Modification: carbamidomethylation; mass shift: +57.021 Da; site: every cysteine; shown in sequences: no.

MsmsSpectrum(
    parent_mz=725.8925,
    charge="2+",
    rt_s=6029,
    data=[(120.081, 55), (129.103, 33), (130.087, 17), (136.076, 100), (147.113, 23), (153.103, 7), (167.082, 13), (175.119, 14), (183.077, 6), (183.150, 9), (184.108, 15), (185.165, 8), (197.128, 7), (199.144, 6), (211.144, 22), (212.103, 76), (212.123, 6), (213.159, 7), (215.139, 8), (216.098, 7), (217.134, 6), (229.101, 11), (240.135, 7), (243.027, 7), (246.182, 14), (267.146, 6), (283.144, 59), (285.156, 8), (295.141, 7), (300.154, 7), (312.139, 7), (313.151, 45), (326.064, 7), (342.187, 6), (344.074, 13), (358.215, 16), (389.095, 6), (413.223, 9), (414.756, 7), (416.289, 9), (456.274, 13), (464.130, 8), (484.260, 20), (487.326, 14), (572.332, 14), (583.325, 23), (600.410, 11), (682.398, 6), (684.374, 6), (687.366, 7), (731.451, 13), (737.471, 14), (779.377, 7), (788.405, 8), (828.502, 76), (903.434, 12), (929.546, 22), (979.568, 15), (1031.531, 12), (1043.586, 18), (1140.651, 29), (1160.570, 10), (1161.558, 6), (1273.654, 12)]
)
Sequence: YFPNTPMLAAVVK
Certainty: confident, 99%
PTMs: none | Formula: C69H107N15O17S | Calculated mass: 1449.7690 Da | Backbone bonds with an ion: 10 of 12 | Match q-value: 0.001
Explained peaks: imm Y = 136.076, y8 = 828.502, int PN = 212.103, a2 = 283.144, imm F = 120.081, int PNT = 313.151, y1-H2O = 129.103, y11 = 1140.651, y1 = 147.113, int PMLAAV = 583.325, y9 = 929.546, int PMLAA = 484.260, y10 = 1043.586, y1-NH3 = 130.087, int PN-CO = 184.108, y2 = 246.182, y5 = 487.326, y7 = 731.451, y9-H2O++ = 456.274, y6 = 600.410, int PM = 229.101, int PMLA = 413.223, y4 = 416.289, int NT = 216.098, int PNT-H2O = 295.141, y8++ = 414.756, int VV = 199.144, int PML = 342.187

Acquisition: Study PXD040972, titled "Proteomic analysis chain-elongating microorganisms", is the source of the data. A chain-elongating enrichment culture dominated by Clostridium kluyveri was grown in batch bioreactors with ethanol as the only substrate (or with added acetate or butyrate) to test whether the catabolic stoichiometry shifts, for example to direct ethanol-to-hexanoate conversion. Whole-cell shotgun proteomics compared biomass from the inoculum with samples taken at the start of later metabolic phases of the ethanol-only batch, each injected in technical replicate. Conditions of this sample: organism: Clostridium kluyveri-dominated enrichment culture; material: cell pellet; medium: mineral medium. Proteolysis was carried out with trypsin. Instrument: Q Exactive, HCD.